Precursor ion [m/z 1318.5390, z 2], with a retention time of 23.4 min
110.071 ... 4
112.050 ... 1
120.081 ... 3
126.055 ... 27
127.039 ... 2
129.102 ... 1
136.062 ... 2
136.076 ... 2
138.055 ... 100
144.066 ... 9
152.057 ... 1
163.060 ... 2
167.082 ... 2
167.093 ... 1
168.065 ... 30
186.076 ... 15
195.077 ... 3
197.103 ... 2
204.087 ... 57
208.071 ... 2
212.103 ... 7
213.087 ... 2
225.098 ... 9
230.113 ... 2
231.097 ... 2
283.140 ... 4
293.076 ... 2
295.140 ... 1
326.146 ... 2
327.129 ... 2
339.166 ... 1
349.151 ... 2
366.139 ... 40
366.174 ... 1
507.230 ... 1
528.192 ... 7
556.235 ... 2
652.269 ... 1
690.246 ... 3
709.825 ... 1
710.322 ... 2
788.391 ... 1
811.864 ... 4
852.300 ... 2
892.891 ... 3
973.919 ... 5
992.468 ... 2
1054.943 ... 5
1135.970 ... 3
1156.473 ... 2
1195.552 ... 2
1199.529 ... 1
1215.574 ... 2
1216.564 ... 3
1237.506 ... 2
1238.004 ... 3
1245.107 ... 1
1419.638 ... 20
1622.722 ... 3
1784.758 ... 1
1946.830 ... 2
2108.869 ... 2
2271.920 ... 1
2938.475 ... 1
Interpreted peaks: none
Top candidate: no confident match

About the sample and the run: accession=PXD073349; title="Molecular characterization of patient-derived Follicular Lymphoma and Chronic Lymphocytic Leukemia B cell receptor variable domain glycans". Sample organism: Homo sapiens. The study characterises N-glycans occupying variable domain glycosylation sites of B cell receptors from patient-derived follicular lymphoma tumours, with chronic lymphocytic leukemia B cell clones as comparators. Immunoglobulins (IgG and IgM BCRs) were separated on gels and bands were digested and analysed by glycopeptide LC-MS; molecular dynamics relates glycan processing to site accessibility. Sample details: material: B cell receptor immunoglobulin (gel band); isotype: IgM. Enzymatic digestion was performed using Glu-C. Acquisition was done on Orbitrap Exploris 480.